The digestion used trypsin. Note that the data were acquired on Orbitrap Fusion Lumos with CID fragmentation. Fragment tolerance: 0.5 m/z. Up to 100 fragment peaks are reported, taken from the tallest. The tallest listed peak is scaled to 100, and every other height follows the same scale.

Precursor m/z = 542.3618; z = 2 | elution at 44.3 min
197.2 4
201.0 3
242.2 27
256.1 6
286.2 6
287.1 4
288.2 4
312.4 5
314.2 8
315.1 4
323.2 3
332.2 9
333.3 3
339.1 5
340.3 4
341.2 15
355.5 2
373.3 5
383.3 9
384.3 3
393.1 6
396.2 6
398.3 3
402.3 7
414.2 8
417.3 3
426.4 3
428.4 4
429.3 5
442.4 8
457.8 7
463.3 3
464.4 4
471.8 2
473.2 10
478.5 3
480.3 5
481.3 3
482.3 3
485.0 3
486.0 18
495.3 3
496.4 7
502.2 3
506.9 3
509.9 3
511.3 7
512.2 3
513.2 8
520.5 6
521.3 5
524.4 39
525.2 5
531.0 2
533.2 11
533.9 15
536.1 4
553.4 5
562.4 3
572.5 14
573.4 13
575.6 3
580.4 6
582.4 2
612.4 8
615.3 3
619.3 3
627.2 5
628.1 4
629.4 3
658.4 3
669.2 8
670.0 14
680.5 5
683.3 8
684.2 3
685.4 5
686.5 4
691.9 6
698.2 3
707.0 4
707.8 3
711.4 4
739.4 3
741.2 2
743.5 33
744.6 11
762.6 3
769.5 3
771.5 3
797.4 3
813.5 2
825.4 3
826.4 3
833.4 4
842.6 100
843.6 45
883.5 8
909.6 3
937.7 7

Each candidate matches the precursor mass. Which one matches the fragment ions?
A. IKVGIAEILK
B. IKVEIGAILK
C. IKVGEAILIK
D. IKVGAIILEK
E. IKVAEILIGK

IKVGIAEILK, option A. Matching the b and y ions to the spectrum gives 16 for A, 8 for B, 10 for C, 11 for D and 7 for E.

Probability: 99%
Annotated peaks: b(2) at 242.2, b(3)-18 at 323.2, b(3) at 341.2, y(3) at 373.3, b(4) at 398.3, y(9)^2 at 486.0, b(5) at 511.3, b(5) iso1 at 512.2, p-18^2 at 533.2, y(5) at 573.4, b(6) at 582.4, b(7) at 711.4, y(7) at 743.5, y(7) iso1 at 744.6, y(8) at 842.6, y(8) iso1 at 843.6, b(9) at 937.7